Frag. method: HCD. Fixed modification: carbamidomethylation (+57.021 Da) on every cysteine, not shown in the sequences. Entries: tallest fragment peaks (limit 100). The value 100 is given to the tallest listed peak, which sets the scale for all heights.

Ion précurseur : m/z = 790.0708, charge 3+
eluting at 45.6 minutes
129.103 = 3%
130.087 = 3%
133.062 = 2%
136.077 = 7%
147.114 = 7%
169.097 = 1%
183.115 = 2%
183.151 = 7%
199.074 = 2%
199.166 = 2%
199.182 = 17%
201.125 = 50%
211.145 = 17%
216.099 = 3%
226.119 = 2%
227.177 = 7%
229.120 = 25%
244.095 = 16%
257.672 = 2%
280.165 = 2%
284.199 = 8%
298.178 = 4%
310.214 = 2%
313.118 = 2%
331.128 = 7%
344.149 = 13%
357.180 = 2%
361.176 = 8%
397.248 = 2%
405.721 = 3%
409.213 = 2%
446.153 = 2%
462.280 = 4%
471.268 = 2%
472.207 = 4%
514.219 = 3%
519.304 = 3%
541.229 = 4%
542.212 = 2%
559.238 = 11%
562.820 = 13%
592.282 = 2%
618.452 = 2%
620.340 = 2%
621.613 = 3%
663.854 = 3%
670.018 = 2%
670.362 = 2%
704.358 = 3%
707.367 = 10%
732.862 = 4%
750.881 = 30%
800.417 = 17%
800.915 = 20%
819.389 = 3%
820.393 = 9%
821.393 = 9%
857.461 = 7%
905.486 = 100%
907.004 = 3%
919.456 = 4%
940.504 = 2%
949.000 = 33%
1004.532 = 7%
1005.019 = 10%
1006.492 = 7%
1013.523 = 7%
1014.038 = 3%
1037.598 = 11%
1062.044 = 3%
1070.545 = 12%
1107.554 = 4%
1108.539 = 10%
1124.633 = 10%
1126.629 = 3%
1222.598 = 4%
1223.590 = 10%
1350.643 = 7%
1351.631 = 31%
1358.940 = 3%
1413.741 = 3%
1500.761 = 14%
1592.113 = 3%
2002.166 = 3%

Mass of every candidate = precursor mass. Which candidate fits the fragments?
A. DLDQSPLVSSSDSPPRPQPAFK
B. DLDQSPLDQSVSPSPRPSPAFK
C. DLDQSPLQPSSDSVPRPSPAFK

DLDQSPLVSSSDSPPRPQPAFK (A).

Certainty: near certain, 99%
Peak identities:
mz,ion
905.49,y17^2+
201.13,a2
949.00,y18^2+
750.88,y14^2+
229.12,b2
800.92,y15^2+ iso1
800.42,y15^2+
211.15,int. PL
244.10,int. DQ
1500.76,y14
344.15,b3
562.82,y10^2+
1070.55,y20^2+
1037.60,y9
559.24,b5
1124.63,y10
707.37,y13^2+
361.18,int. VSSS
147.11,y1
331.13,int. DQS
1004.53,y19-17^2+
183.15,int. PL-28
541.23,b5-18
472.21,b4
462.28,y4
298.18,int. SPL
130.09,y1-17
129.10,y1-18
1413.74,y13
1062.04,y20-17^2+
519.30,y9^2+
216.10,int. QS
663.85,y12^2+
940.50,y18-17^2+
313.12,int. DQS-18
542.21,b5-17
397.25,int. SPLV
357.18,int. LDQ
620.34,y11^2+
310.21,int. PLV
670.36,y6-17
183.12,y3^2+
226.12,int. PQ
169.10,int. PA